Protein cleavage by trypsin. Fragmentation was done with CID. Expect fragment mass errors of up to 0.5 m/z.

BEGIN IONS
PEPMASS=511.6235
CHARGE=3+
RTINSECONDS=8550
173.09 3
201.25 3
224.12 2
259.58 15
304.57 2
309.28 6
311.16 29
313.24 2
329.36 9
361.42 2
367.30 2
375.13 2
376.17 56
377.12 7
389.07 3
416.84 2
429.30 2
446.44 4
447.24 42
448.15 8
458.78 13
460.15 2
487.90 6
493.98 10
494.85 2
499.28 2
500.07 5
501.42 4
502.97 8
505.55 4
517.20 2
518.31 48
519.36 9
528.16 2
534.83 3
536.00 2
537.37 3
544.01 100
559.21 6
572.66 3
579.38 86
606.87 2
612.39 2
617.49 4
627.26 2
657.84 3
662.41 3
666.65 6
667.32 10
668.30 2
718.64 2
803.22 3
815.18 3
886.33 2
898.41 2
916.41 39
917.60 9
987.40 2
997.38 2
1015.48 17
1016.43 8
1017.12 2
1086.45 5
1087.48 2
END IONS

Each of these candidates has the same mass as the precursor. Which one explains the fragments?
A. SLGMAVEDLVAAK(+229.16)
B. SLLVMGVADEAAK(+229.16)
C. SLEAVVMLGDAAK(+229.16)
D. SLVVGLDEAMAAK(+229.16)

Option A. Compare the matched b and y ions: 19 for A, 13 for B, 12 for C and 10 for D.

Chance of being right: 99%
Interpreted peaks:
ion	m/z
b11^2+	544.01
b12^2+	579.38
y1	376.17
y3	518.31
y2	447.24
b9	916.41
b10	1015.48
y3^2+	259.58
b9^2+	458.78
y11^2+	667.32
b9 M+1	917.60
y3 M+1	519.36
y2 M+1	448.15
b10 M+1	1016.43
y1 M+1	377.12
y4^2+	309.28
b6	559.21
y7^2+	487.90
b11	1086.45
y4	617.49
b11-H2O^2+	534.83
y11-H2O^2+	657.84
b4	389.07
a2	173.09
y8^2+	537.37
b8	803.22
b11 M+1	1087.48
y2-H2O	429.30
b10-H2O^2+	499.28
b5	460.15